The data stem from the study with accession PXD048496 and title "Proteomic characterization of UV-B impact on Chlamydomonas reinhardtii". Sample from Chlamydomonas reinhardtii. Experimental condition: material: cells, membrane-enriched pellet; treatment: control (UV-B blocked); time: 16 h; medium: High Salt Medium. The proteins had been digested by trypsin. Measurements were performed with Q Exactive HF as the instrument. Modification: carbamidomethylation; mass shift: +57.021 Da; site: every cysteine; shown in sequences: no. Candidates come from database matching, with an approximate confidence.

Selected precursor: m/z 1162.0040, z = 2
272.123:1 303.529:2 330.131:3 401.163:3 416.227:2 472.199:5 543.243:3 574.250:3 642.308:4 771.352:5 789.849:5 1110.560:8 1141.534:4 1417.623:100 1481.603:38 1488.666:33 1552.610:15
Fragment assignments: y4 (416.227) | y13 (1481.603) | b3 (272.123) | b4 (401.163) | b5 (472.199) | b8 (771.352) | y13-CH4SO (1417.623) | int PEAFE (574.250)
Possible identities:
1) AAEEAVEAAPEAFEESM[+15.9949]ESGPR, 90%
Elemental formula: C96H147N25O40S | Calculated mass: 2321.9958 Da | Precursor error: -1.0 ppm | Intensity explained: 67% | Backbone bonds with an ion: 6 of 21 | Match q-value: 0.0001 | Protein: Uncharacterized protein (CHLRE_02g084000v5, A8I8A6) | Position in protein: 32-53 | Taxon: Chlamydomonas reinhardtii | Observed mass: 2321.993 Da